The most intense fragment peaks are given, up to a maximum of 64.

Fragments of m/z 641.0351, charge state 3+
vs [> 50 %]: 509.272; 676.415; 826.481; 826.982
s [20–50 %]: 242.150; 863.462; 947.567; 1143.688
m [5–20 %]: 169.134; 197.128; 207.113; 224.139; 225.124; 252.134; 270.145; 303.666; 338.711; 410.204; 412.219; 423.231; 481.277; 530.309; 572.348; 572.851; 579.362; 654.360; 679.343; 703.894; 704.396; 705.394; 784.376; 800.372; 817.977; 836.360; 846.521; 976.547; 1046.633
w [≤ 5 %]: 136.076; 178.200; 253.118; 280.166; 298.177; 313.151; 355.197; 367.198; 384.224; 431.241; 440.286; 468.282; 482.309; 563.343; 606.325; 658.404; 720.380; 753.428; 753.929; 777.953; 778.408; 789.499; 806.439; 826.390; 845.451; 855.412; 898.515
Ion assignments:
- 482.31: y_4
- 579.36: y_5 +P
- 676.42: y_6 +P
- 338.71: y_6²⁺
- 789.50: y_7 +I
- 846.52: y_8 +G
- 947.57: y_9 +T
- 1046.63: y_10 +V
- 1143.69: y_11 +P
- 572.35: y_11²⁺
- 777.95: y_16²⁺
- 826.48: y_17²⁺ +P
- 270.15: b_2 +[Acetyl]-NL
- 367.20: b_3 +P
- 679.34: b_7
- 778.41: b_8 +V
- 563.34: y_11-H2O²⁺
- 252.13: b_2-H2O
- 253.12: b_2-NH3
- 242.15: a_2
- 169.13: internal VP-CO
- 197.13: internal VP
- 280.17: internal PVT-H2O
- 298.18: internal PVT
- 313.15: internal PSGA
- 355.20: internal PVTG
- 410.20: internal PPSGA
- 412.22: internal PSGAV
- 431.24: internal PPHV
- 468.28: internal PVTGI
- 509.27: internal PPSGAV
- 530.31: internal PPHVV
- 572.85: y_11²⁺ 13C
- 826.98: y_17²⁺ 13C
Peptide call: [Acetyl]-NLPPSGAVPVTGIPPHVVK
Probability: 0.65
Also possible: none close

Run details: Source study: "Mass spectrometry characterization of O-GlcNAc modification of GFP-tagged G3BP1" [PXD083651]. Species in the dataset: Homo sapiens and Rattus norvegicus. The study asks whether O-GlcNAcylation regulates stress granule formation in cardiomyocytes through the stress granule scaffold G3BP1. EGFP-tagged human G3BP1 was expressed in rat H9c2 cardiac cells, affinity purified, and the gel band was analysed by LC-MS/MS to map O-GlcNAc sites. Recorded for this sample: strain: H9c2; material: cardiomyoblast cells, GFP-Trap eluate gel band; genotype: overexpression of human EGFP-G3BP1 (adenovirus); dose: MOI 50; time: 24 h after transduction; medium: DMEM with 10% fetal bovine serum; extract: GFP-Trap pull-down, in-gel trypsin digest; fraction: gel bands a-b (~79 kDa doublet). Protein cleavage by trypsin. Instrument = Orbitrap Fusion Lumos; fragmentation = HCD.